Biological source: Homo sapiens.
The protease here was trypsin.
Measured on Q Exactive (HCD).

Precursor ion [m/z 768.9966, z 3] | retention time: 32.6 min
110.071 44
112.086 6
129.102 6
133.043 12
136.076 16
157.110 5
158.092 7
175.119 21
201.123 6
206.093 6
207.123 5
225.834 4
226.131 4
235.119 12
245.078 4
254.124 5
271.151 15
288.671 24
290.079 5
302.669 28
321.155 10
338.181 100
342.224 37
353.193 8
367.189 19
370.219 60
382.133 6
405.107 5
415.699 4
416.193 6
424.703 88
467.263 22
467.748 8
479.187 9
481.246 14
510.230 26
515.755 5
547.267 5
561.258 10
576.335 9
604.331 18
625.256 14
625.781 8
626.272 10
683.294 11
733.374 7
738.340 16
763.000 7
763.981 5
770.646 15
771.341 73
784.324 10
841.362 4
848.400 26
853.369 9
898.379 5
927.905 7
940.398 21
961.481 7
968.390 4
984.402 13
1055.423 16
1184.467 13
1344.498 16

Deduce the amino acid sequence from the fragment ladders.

In neutral form, the 3+ precursor at m/z 768.9966 has a mass of 2303.968 Da.

From the C-terminus, the y series, with water plus one proton (19.018) as its origin:
y1 175.119: +156.101 = R
y2 338.181: +163.062 = Y
y4 510.230: +172.049 = a gap that could be D + G
y5 625.256: +115.026 = D
y6 738.340: +113.084 = L/I
y7 853.369: +115.029 = D
y8 940.398: +87.029 = S
y9 1055.423: +115.025 = D
y10 1184.467: +129.044 = E
y11 1344.498: +160.031 = C(+57.02)
MH+ exceeds the last y ion by 960.48, corresponding to residues not identified by this step

b series, reading in from the N-terminus, initial value a proton (1.007):
b2 271.151: +270.144 = a gap that could be N + R
b3 370.219: +99.068 = V
b5 604.331: +234.112 = a gap that could be A + Y, or F + S, or H + P
b6 733.374: +129.043 = E
b7 848.400: +115.026 = D
b8 961.481: +113.081 = L/I

That gives [gap 270.144]V[gap 234.112]EDLC(cam)EDSDLD[gap 172.049]YR; these steps do not settle the rest. Leu and Ile weigh the same, so both are written L.

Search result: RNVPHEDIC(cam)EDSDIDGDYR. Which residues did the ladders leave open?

270.144 = RN (calculated 270.144)
234.112 = PH (calculated 234.112)
172.049 = GD (calculated 172.048)
Peptide mass: 2303.971 Da (calculated).

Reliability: almost certain, 99%
Marked peaks:
175.119 y1
338.181 y2
510.230 y4
625.256 y5
738.340 y6
853.369 y7
940.398 y8
1055.423 y9
1184.467 y10
1344.498 y11
968.390 y16++
271.151 b2
370.219 b3
604.331 b5
302.669 b5++
733.374 b6
367.189 b6++
848.400 b7
424.703 b7++
961.481 b8
481.246 b8++
561.258 b9++
625.781 b10++
683.294 b11++
784.324 b13++
898.379 b15++
984.402 b17++
157.110 y1-H2O
158.092 y1-NH3
321.155 y2-NH3
254.124 b2-NH3
353.193 b3-NH3
415.699 b7-H2O++
416.193 b7-NH3++
342.224 a3
576.335 a5
763.000 p-H2O+++
207.123 int(PH-CO)
235.119 int(PH)
245.078 int(ED)
290.079 int(C(cam)E)
382.133 int(HED)
405.107 int(C(cam)ED)
479.187 int(PHED)
110.071 immonium H
112.086 immonium R-NH3
133.043 immonium C(cam)
136.076 immonium Y